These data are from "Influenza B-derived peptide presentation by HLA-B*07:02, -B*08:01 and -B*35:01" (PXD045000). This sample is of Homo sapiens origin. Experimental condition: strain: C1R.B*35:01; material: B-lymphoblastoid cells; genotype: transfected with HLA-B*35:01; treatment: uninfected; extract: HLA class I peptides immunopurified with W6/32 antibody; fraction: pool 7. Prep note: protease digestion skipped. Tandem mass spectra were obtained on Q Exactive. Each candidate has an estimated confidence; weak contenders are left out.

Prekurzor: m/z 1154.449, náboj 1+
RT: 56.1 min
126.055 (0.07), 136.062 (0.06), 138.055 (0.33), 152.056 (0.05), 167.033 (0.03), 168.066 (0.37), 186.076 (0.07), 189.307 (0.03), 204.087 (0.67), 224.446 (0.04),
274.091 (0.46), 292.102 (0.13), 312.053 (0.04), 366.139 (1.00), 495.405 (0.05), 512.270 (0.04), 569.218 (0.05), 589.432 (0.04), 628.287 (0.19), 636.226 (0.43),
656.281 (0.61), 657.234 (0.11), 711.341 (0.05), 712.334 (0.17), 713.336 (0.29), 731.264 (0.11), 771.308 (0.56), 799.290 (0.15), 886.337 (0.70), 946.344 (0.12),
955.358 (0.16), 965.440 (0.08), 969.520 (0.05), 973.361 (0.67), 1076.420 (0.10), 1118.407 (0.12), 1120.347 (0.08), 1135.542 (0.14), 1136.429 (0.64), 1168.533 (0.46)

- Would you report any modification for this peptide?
  Yes. Present: cyclisation to pyroglutamate on the N-terminus.

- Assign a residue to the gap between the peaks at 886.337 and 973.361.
  Gap of 87.024 observed, consistent with residue mass 87.032 for serine (S).

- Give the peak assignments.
  y_5 at 636.226 | y_6 at 799.290 | y_7 at 946.344 | b_5 at 656.281 | b_6 at 771.308 | b_7 at 886.337 | b_8 at 973.361 | b_8-H2O at 955.358 | a_5 at 628.287 | precursor-H2O at 1136.429

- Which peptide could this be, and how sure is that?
  (-17.03)-QPFYHDDSY
Conf.: almost certain

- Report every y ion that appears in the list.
  y5, y6 and y7.

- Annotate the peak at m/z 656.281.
  The signal at m/z 656.281 corresponds to b_5, namely the first 5 residues (QPFYH), charge 1+.